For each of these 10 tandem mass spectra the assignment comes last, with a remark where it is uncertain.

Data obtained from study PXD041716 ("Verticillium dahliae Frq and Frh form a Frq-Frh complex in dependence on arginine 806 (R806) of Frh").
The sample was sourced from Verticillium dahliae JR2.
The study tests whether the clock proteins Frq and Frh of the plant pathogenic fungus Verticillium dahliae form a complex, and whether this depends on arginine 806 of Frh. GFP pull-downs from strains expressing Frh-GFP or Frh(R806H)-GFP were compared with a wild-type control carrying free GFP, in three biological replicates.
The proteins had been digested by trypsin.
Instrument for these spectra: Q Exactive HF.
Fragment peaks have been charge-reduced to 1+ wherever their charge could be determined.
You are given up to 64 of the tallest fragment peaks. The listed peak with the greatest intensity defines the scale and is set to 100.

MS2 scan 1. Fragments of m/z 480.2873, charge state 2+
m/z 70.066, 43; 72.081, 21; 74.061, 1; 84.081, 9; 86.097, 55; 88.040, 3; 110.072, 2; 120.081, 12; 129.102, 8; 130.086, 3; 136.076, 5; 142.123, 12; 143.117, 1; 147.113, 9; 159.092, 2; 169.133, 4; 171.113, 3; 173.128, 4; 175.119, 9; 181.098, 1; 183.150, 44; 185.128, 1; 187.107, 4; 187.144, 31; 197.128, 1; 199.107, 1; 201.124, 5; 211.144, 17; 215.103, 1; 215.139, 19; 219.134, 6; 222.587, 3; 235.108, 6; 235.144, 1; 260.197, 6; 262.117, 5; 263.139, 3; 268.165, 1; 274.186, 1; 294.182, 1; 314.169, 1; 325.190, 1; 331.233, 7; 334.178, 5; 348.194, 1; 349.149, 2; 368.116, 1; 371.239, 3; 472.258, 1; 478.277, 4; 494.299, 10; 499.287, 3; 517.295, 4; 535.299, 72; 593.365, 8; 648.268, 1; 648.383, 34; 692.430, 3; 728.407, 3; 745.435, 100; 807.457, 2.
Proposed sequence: ITPLGGFVR (prob. 0.99)
Assigned peaks: 745.435 (y7); 535.299 (y5); 86.097 (Imm-L/I); 183.150 (internal-PL-CO); 70.066 (Imm-P); 648.383 (y6); 187.144 (a2); 72.081 (Imm-V); 215.139 (b2); 211.144 (internal-PL); 120.081 (Imm-F); 175.119 (y1); 262.117 (internal-GGF); 478.277 (y4); 171.113 (internal-LG); 728.407 (y7-NH3); 472.258 (internal-PLGGF); 268.165 (internal-PLG); 197.128 (b2-H2O); 294.182 (b3-H2O); 181.098 (internal-TP-H2O); 199.107 (internal-TP); 74.061 (Imm-T); 274.186 (y2); 325.190 (internal-PLGG); 143.117 (internal-LG-CO)

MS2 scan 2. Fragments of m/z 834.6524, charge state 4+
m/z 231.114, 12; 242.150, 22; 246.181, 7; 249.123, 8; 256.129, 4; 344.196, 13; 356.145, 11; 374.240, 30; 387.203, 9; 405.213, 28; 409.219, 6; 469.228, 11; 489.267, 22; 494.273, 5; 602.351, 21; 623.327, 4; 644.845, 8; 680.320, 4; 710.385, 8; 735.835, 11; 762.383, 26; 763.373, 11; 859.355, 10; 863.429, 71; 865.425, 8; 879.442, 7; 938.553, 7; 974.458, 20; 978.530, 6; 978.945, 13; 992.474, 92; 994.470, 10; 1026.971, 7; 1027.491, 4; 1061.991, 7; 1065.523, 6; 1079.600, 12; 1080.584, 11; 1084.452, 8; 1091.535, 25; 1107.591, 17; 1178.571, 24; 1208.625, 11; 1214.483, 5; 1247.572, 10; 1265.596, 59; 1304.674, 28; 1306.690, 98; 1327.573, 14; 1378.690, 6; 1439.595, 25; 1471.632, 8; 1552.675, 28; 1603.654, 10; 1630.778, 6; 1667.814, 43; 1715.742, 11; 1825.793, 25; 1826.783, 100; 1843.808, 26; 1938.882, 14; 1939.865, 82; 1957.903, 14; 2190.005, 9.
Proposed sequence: QLYPQPGWHEHDPEELISSVETC(cam)IDGAVK selected as M+1 (prob. 0.99)
Assigned peaks: 1826.783 (b15-NH3); 992.474 (y9); 1939.865 (b16-NH3); 863.429 (y8); 1265.596 (y12); 374.240 (y4); 405.213 (b3); 762.383 (y7); 1843.808 (b15); 1825.793 (b15-H2O); 1091.535 (y10); 1178.571 (y11); 242.150 (b2); 489.267 (y5); 602.351 (y6); 974.458 (y9-H2O); 1938.882 (b16-H2O); 978.945 (b16(2+)); 735.835 (b12-H2O(2+)); 356.145 (internal-PEE); 469.228 (internal-PEEL); 387.203 (b3-H2O); 1471.632 (b12-NH3); 246.181 (y2); 1026.971 (b17-NH3(2+)); 1378.690 (y13)

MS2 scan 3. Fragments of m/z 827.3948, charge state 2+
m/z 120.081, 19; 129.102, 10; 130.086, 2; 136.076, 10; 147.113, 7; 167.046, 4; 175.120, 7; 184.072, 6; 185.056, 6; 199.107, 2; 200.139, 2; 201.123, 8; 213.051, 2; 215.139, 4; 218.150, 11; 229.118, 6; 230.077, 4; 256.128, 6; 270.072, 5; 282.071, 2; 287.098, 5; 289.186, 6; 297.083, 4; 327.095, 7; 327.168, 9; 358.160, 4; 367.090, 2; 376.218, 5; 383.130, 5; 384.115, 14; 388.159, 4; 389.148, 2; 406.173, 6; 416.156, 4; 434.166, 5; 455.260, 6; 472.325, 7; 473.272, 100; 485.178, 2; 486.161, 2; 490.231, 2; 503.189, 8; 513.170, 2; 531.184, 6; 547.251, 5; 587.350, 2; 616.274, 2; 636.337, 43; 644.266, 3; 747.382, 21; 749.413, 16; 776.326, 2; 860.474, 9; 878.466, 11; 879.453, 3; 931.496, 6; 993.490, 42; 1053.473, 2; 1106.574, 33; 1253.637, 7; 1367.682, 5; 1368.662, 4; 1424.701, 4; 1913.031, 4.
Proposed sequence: NN(deam)GGGFLDEIYPSAAK (prob. 0.99)
Assigned peaks: 473.272 (y5); 636.337 (y6); 993.490 (y9); 1106.574 (y10); 120.081 (Imm-F); 749.413 (y7); 384.115 (b5-NH3); 878.466 (y8); 218.150 (y2); 129.102 (y1-H2O); 136.076 (Imm-Y); 327.168 (internal-PSAA); 201.123 (y2-NH3); 327.095 (b4-NH3); 1253.637 (y11); 147.113 (y1); 531.184 (b6-NH3); 256.128 (internal-PSA); 289.186 (y3); 229.118 (internal-LD); 455.260 (y5-H2O); 376.218 (y4); 1367.682 (y13); 270.072 (b3-NH3); 287.098 (b3); 383.130 (b5-H2O); 1424.701 (y14); 230.077 (b2); 358.160 (internal-LDE); 644.266 (b7-NH3); 130.086 (y1-NH3); 200.139 (y2-H2O); 213.051 (b2-NH3); 776.326 (b8)

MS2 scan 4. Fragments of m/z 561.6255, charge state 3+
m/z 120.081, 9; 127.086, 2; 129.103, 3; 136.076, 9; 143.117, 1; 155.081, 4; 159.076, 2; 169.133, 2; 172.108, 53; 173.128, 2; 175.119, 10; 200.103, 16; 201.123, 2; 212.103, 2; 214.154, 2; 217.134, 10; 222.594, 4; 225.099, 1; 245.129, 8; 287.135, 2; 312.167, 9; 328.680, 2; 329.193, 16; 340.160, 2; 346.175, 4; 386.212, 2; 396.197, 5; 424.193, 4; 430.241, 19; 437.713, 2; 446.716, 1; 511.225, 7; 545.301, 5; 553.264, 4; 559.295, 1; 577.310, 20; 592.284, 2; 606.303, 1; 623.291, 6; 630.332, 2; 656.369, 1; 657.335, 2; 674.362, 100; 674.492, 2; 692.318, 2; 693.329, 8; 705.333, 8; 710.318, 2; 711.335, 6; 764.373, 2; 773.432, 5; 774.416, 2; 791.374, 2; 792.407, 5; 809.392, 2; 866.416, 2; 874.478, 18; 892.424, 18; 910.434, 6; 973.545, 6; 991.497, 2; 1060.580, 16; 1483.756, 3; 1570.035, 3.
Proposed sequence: (cam)-AASAAGHSVTVPFTPGR (prob. 0.70)
Assigned peaks: 674.362 (y6); 172.108 (a2); 577.310 (y5); 430.241 (y4); 874.478 (y8); 892.424 (b10-H2O); 329.193 (y3); 200.103 (b2); 1060.580 (y10); 217.134 (internal-PF-CO); 175.119 (y1); 312.167 (y3-NH3); 120.081 (Imm-F); 245.129 (internal-PF); 910.434 (b10); 973.545 (y9); 623.291 (b7); 396.197 (b9-H2O(2+)); 773.432 (y7); 155.081 (internal-PG); 346.175 (internal-PFT); 1483.756 (y15); 710.318 (b8); 340.160 (b4-H2O); 657.335 (y6-NH3); 328.680 (y6-H2O(2+)); 173.128 (internal-VT-CO); 809.392 (b9); 201.123 (internal-VT); 692.318 (b8-H2O); 127.086 (internal-PG-CO); 159.076 (internal-AS); 287.135 (b3); 991.497 (b11-H2O); 791.374 (b9-H2O); 446.716 (b10-H2O(2+)); 559.295 (y5-H2O); 225.099 (internal-HS)

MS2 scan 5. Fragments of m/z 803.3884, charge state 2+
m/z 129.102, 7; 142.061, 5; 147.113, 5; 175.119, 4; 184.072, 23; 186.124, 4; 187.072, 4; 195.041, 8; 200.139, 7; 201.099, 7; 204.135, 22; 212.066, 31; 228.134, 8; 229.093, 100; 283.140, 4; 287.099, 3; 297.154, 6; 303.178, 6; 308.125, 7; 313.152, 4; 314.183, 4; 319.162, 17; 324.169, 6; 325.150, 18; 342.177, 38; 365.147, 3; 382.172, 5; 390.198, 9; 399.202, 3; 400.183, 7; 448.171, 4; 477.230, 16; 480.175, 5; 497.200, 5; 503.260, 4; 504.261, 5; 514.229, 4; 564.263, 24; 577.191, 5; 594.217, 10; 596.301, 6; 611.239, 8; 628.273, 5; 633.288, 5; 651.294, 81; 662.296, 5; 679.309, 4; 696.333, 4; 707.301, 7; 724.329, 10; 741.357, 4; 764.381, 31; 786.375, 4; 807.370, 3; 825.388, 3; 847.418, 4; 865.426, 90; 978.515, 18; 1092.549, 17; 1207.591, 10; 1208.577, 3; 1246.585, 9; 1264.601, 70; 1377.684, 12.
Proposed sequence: NNLGDNITISSSADGK (prob. 0.99)
Assigned peaks: 229.093 (b2); 865.426 (y9); 651.294 (y7); 1264.601 (y13); 342.177 (b3); 212.066 (b2-NH3); 764.381 (y8); 564.263 (y6); 204.135 (y2); 978.515 (y10); 325.150 (b3-NH3); 1092.549 (y11); 319.162 (y3); 477.230 (y5); 1377.684 (y14); 724.329 (b7-NH3); 1207.591 (y12); 390.198 (y4); 1246.585 (y13-H2O); 611.239 (b6-NH3); 228.134 (internal-NL); 201.099 (a2); 400.183 (internal-NLGD); 200.139 (internal-NL-CO); 129.102 (y1-H2O); 324.169 (b3-H2O); 497.200 (b5-NH3); 147.113 (y1); 628.273 (b6); 382.172 (b4-NH3); 633.288 (y7-H2O); 741.357 (b7); 847.418 (y9-H2O); 186.124 (y2-H2O); 187.072 (internal-AD); 314.183 (a3); 514.229 (b5); 287.099 (internal-GDN); 399.202 (b4)

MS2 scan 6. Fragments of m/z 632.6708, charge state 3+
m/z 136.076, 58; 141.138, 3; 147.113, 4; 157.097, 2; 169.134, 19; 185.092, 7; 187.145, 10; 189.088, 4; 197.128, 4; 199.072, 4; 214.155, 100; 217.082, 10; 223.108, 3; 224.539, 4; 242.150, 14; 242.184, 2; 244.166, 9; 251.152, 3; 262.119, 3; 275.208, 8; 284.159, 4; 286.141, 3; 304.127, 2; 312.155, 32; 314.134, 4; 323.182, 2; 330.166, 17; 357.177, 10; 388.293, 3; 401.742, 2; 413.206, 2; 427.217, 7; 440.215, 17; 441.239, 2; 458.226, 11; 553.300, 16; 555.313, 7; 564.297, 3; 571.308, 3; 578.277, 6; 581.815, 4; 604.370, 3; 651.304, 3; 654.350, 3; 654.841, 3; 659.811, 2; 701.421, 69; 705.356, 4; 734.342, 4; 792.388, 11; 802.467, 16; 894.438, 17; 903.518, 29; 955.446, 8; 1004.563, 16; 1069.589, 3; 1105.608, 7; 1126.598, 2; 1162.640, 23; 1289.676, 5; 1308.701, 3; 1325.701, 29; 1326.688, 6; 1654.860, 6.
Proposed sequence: (cam)-ALDTIYGTTTTPSELKK (prob. 0.70)
Assigned peaks: 214.155 (a2); 701.421 (y6); 136.076 (Imm-Y); 312.155 (internal-LDT-H2O); 903.518 (y8); 1325.701 (y12); 1162.640 (y11); 440.215 (b4-H2O); 330.166 (internal-LDT); 802.467 (y7); 1004.563 (y9); 553.300 (y10(2+)); 242.150 (b2); 458.226 (b4); 357.177 (b3); 217.082 (internal-DT); 275.208 (y2); 427.217 (internal-PSEL); 555.313 (internal-PSELK); 185.092 (internal-PS); 1105.608 (y10); 1654.860 (y15); 147.113 (y1); 314.134 (internal-PSE); 199.072 (internal-DT-H2O); 581.815 (y11(2+)); 189.088 (internal-DT-CO); 286.141 (internal-TPS); 654.350 (y12-H2O(2+)); 388.293 (y3); 654.841 (y12-NH3(2+)); 604.370 (y5); 571.308 (b5); 401.742 (y7(2+)); 157.097 (internal-PS-CO); 242.184 (internal-LK)

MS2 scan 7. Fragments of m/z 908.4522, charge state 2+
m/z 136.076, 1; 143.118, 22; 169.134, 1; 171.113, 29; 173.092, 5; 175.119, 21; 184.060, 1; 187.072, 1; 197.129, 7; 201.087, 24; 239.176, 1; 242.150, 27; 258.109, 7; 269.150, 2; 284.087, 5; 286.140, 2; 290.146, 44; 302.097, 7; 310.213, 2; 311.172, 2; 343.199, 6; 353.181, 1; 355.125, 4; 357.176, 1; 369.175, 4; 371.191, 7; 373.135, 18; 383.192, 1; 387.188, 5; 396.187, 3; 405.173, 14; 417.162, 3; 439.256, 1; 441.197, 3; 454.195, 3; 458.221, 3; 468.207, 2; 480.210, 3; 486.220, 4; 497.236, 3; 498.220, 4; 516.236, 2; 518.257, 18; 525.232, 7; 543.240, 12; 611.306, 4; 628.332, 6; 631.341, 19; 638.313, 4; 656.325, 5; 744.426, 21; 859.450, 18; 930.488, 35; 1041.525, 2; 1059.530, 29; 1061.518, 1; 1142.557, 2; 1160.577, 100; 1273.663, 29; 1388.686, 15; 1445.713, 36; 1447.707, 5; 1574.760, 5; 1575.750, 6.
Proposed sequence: GLAEGDITEADIILDDR (prob. 0.99)
Assigned peaks: 1160.577 (y10); 290.146 (y2); 1445.713 (y13); 930.488 (y8); 1059.530 (y9); 171.113 (b2); 1273.663 (y11); 242.150 (b3); 201.087 (internal-AE); 143.118 (a2); 175.119 (y1); 744.426 (y6); 631.341 (y5); 518.257 (y4); 373.135 (internal-AEGD); 859.450 (y7); 1388.686 (y12); 405.173 (y3); 543.240 (b6); 371.191 (b4); 525.232 (b6-H2O); 302.097 (internal-EGD); 258.109 (internal-AEG); 343.199 (a4); 628.332 (y11-H2O(2+)); 656.325 (b7); 387.188 (internal-GDIT); 284.087 (internal-EGD-H2O); 173.092 (internal-AE-CO); 1574.760 (y14); 638.313 (b7-H2O); 417.162 (internal-TEAD); 1041.525 (y9-H2O); 286.140 (internal-GDI); 187.072 (internal-EG); 353.181 (b4-H2O)

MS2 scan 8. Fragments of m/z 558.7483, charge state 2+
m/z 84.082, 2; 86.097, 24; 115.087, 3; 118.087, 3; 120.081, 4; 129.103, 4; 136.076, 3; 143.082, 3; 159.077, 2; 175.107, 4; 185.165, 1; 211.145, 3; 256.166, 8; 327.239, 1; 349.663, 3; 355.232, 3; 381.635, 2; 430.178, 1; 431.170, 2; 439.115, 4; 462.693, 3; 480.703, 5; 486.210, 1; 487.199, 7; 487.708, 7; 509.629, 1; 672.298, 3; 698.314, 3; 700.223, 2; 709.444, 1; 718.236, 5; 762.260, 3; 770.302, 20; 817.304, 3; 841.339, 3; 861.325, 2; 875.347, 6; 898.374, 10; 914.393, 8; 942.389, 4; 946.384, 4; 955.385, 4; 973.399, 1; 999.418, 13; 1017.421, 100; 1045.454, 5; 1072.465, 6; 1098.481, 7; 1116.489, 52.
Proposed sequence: AAIVFDDATGV + a calcium ion in place of two protons (+37.947 Da) (site open) (prob. 0.90)
Assigned peaks: 1116.489 (parent); 86.097 (Imm-L/I); 770.302 (b7); 999.418 (b10); 914.393 (a9); 256.166 (b3); 1045.454 (y10); 942.389 (b9); 120.081 (Imm-F); 175.107 (y2); 841.339 (b8); 143.082 (b2); 115.087 (a2); 762.260 (y7); 118.087 (y1); 355.232 (b4); 861.325 (y8); 327.239 (a4)

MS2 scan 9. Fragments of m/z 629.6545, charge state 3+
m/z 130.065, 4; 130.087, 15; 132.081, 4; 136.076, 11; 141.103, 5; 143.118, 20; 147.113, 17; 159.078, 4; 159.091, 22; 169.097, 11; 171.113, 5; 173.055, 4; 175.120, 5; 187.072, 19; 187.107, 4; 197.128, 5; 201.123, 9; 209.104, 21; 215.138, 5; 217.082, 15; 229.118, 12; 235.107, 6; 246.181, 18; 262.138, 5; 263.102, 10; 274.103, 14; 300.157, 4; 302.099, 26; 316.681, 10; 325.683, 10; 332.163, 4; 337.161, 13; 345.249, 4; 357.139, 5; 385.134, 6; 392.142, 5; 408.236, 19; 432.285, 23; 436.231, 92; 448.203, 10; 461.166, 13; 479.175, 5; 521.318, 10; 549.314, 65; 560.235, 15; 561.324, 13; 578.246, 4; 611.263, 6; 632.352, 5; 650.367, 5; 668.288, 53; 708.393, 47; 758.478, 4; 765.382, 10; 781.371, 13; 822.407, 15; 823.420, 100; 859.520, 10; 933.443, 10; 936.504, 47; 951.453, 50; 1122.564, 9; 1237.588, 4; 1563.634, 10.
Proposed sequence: HAAGVITDGEIDFESVVK (prob. 0.99)
Assigned peaks: 823.420 (y7); 436.231 (b5); 549.314 (b6); 951.453 (b10); 936.504 (y8); 708.393 (y6); 302.099 (internal-DGE); 432.285 (y4); 209.104 (b2); 187.072 (internal-GE); 408.236 (a5); 246.181 (y2); 147.113 (y1); 217.082 (internal-TD); 822.407 (b9); 130.087 (y1-NH3); 274.103 (internal-TDG); 337.161 (b4); 561.324 (y5); 229.118 (internal-ID); 169.097 (internal-SV-H2O); 316.681 (b7-H2O(2+)); 325.683 (b7(2+)); 765.382 (b8); 521.318 (a6); 263.102 (internal-DF); 933.443 (b10-H2O); 201.123 (internal-ID-CO); 1122.564 (y10); 235.107 (internal-DF-CO); 479.175 (internal-DFES); 215.138 (internal-IT); 197.128 (internal-IT-H2O); 632.352 (b7-H2O); 650.367 (b7); 392.142 (internal-DFE); 159.078 (internal-GE-CO); 1237.588 (y11); 187.107 (internal-SV); 173.055 (internal-DG); 300.157 (internal-GEI); 345.249 (y3)

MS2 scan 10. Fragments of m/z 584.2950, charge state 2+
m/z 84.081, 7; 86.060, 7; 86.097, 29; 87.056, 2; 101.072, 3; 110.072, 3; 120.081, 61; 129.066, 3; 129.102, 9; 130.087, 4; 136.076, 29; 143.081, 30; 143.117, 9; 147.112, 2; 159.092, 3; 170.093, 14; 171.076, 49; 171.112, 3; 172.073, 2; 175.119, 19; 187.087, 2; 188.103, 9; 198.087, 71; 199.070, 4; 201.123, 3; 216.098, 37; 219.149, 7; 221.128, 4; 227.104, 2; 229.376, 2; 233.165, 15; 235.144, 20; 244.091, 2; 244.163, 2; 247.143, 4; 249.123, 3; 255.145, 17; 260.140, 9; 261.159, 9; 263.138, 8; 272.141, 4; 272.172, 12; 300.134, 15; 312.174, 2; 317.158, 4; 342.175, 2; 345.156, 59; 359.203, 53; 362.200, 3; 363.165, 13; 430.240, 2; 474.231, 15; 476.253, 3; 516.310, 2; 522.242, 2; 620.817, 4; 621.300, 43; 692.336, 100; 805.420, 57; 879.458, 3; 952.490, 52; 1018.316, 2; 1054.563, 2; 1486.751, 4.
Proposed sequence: (cam)-GTFIAFDSPR (prob. 0.70)
Assigned peaks: 692.336 (y6); 198.087 (b2-H2O); 120.081 (Imm-F); 345.156 (b3-H2O); 805.420 (y7); 359.203 (y3); 952.490 (y8); 621.300 (y5); 216.098 (b2); 86.097 (Imm-L/I); 175.119 (y1); 255.145 (y2-NH3); 474.231 (y4); 233.165 (internal-FI-CO); 363.165 (b3); 272.172 (y2); 188.103 (a2); 261.159 (internal-FI); 221.128 (internal-TF-CO); 249.123 (internal-TF); 476.253 (b4); 87.056 (a1); 342.175 (y3-NH3)